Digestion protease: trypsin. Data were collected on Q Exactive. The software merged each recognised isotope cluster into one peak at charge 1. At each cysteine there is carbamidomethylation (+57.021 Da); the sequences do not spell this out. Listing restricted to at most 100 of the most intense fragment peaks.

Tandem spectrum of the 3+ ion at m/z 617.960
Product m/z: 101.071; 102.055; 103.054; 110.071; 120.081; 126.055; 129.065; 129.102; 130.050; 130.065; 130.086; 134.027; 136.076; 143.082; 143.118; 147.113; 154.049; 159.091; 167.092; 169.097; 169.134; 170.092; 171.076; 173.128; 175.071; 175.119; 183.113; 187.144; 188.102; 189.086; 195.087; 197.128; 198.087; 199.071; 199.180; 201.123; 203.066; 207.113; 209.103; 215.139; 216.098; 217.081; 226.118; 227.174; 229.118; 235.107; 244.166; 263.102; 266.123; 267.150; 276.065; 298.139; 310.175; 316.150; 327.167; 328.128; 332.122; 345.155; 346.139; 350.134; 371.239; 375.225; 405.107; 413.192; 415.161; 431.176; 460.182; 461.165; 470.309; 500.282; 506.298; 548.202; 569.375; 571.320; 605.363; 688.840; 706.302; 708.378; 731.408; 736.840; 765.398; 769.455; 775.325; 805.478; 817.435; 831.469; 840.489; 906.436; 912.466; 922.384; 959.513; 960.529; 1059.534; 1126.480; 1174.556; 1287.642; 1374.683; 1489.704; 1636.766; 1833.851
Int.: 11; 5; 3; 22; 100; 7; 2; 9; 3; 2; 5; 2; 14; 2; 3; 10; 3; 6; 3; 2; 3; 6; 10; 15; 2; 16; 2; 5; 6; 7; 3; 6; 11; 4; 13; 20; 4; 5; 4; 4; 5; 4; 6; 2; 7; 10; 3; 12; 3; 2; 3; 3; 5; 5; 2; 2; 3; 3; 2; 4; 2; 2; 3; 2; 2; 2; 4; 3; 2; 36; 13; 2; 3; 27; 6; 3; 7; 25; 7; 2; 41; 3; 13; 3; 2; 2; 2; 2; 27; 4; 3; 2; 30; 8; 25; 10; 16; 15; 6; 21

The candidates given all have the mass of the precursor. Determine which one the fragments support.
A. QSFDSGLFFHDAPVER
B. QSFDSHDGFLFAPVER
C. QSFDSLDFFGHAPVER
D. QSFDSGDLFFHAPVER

QSFDSLDFFGHAPVER (C). Matches (b and y ions) = 8 for A, 9 for B, 13 for C and 9 for D.

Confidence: 99%
What each peak is:
ion	m/z
imm(F)	120.081
y7	765.398
y4	500.282
y9	1059.534
y8	912.466
y5	571.320
y10	1174.556
y6	708.378
imm(H)	110.071
int. SL	201.123
y1	175.119
y12	1374.683
y13	1489.704
int. SL-CO	173.128
b7-H2O	775.325
int. FD	263.102
b2-H2O	198.087
a1	101.071
y11	1287.642
int. SF	235.107
b10-H2O	1126.480
int. LD	229.118
y14	1636.766
a2	188.102
int. PV	197.128
b2	216.098
int. DSL	316.150
int. SF-CO	207.113
imm(E)	102.055
int. SFD	350.134
b4-H2O	460.182
b2-NH3	199.071
b8-H2O	922.384
int. DS	203.066
int. HA	209.103
int. SFD-H2O	332.122
int. GH	195.087
int. GH-CO	167.092
int. GHA	266.123
int. PV-CO	169.134
int. DSL-H2O	298.139
b4-NH3	461.165
b3-H2O	345.155
int. DSLD	431.176
int. FGHA	413.192
b3-NH3	346.139
int. SL-H2O	183.113
y13-NH3 2+	736.840
b5-NH3	548.202
int. AP	169.097
int. DS-CO	175.071